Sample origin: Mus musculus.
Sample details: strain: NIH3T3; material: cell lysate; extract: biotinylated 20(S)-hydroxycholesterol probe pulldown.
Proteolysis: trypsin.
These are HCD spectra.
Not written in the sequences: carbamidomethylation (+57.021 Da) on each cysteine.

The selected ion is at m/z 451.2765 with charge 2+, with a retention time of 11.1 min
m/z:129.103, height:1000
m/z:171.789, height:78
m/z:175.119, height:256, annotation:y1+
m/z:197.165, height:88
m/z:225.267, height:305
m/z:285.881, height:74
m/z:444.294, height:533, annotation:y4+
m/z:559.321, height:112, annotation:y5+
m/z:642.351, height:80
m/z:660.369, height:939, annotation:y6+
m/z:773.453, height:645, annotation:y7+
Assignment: KLTDVGIR
P(correct): 99%
Chemical formula: C39H72N12O12; Calculated mass: 900.5393 Da; Precursor mass error: -0.9 ppm; Share of listed intensity explained: 60%; Backbone bonds with an ion: 5 of 7; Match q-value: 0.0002; From protein: Long-chain specific acyl-CoA dehydrogenase, mitochondrial (Acadl, P51174); Residues: 43-50